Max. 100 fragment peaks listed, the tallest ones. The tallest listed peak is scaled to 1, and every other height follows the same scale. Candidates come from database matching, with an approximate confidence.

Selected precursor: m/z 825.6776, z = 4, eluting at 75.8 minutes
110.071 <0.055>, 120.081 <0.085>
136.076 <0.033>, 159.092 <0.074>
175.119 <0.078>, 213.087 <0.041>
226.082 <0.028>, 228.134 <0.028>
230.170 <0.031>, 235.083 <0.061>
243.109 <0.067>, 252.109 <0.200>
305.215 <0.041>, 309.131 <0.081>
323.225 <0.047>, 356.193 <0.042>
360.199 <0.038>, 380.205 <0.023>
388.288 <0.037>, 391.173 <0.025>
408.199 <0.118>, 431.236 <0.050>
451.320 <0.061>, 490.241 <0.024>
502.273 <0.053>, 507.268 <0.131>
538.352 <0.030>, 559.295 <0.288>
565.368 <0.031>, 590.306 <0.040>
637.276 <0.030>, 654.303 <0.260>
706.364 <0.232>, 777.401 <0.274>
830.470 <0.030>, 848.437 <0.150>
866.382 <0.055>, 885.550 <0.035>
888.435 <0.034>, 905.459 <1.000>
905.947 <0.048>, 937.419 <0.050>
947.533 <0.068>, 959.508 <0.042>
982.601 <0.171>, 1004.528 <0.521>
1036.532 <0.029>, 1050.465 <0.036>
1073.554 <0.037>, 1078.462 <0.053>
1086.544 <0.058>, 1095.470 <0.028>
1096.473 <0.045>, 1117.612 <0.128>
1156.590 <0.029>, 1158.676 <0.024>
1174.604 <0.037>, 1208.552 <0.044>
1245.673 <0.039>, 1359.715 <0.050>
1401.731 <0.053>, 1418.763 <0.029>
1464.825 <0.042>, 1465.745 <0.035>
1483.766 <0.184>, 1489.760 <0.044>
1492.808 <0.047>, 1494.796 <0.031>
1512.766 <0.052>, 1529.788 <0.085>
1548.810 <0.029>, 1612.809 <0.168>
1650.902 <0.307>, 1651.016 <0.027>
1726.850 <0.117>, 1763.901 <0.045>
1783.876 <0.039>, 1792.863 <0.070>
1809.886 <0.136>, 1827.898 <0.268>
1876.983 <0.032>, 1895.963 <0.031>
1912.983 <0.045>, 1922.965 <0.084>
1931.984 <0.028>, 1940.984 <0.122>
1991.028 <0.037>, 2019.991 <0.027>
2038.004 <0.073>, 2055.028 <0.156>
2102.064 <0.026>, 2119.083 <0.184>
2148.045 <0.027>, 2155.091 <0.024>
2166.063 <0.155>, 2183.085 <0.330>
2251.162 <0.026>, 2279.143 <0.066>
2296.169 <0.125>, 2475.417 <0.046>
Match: NHGVVM[Oxidation]PDANK[TMTpro]ENTLNQLVGAAFGAAGQR
Chance of being right: 0.99
Mods: oxidation on M6 and a TMTpro tag on K11; Elemental formula: C134[13C]7H228N42[15N]2O45S; Bond coverage: 24 of 28; Measured neutral mass: 3298.681 Da
What each peak is: 110.071: imm H, 120.081: imm F, 175.119: y1, 213.087: int. PD, 228.134: int. LN, 235.083: b2-17, 243.109: int. NQ, 252.109: b2, 305.215: tag ion, 309.131: b3, 356.193: int. LNQ, 360.199: y3, 380.205: a4, 391.173: b4-17, 408.199: b4, 431.236: y4, 490.241: b5-17, 502.273: y5, 507.268: b5, 559.295: y6, 590.306: b6-64, 637.276: b6-17, 654.303: b6, 706.364: y7, 777.401: y8, 830.470: int. PDANK[TMTpro], 848.437: y9, 866.382: b8, 888.435: y10-17, 905.459: y10, 905.947: b14-17^2, 937.419: b9, 959.508: int. PDANK[TMTpro]E, 1004.528: y11, 1117.612: y12, 1245.673: y13, 1359.715: y14, 1465.745: b11-18, 1483.766: b11, 1548.810: b12-64, 1612.809: b12, 1726.850: b13, 1763.901: b14-64, 1809.886: b14-18, 1827.898: b14, 1876.983: b15-64, 1912.983: a15, 1922.965: b15-18, 1940.984: b15, 1991.028: b16-64, 2038.004: b16-17, 2055.028: b16, 2119.083: b17-64, 2155.091: a17, 2166.063: b17-17, 2183.085: b17, 2279.143: b18-17, 2296.169: b18

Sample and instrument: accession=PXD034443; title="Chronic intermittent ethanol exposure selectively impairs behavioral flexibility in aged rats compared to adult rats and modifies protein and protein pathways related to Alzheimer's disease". The sample derives from Rattus norvegicus. Experimental condition: material: hippocampus; time: aged (70 weeks old at start); tmt mix: ethanol gavage and water gavage rats; fraction: 9. Digestion protease: trypsin. Spectrometer: Q Exactive HF.